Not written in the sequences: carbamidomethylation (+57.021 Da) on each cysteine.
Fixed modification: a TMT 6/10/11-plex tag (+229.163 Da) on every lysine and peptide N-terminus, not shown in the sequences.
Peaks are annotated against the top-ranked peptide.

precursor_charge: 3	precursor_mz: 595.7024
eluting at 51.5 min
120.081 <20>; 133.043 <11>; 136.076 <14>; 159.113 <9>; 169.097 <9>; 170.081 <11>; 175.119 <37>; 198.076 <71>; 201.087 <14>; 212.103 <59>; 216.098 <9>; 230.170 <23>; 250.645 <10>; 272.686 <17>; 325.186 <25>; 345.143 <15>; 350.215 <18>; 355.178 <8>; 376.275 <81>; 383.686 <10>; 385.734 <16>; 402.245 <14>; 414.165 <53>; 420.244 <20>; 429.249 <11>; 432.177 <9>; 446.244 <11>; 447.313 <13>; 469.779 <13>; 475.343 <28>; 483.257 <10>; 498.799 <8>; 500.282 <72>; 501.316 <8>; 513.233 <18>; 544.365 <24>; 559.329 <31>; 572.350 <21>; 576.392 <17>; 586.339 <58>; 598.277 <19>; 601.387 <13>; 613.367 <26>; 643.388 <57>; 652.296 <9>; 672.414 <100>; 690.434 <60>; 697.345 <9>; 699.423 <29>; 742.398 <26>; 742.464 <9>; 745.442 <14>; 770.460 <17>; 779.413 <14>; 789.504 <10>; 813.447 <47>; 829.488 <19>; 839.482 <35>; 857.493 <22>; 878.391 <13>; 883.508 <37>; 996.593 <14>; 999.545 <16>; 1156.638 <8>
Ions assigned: 376.28 (y1) | 475.34 (y2) | 576.39 (y3) | 690.43 (y4) | 789.50 (y5) | 446.24 (b2) | 559.33 (b3) | 672.41 (b4) | 883.51 (b6) | 996.59 (b7) | 325.19 (int. IPN) | 230.17 (tag ion)
Suggested sequence: TDLIPNLVNTVK
Match probability: 0.99
Chemical formula: C75[13C]8H143N17[15N]2O23
Mass error: +2.3 ppm
Bonds covered: 9 of 11
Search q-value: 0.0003
Protein: LemA family protein (DQK91_17730, A0A6P1ZCA9)

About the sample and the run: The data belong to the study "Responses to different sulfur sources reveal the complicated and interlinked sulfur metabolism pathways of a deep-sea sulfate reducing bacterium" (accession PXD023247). The material is from Oceanidesulfovibrio marinus. Sample details: run type: fraction series; strain: CS1; material: cells. Peptides were generated by digestion with trypsin. The spectra come from Q Exactive Plus, and fragmentation was by HCD.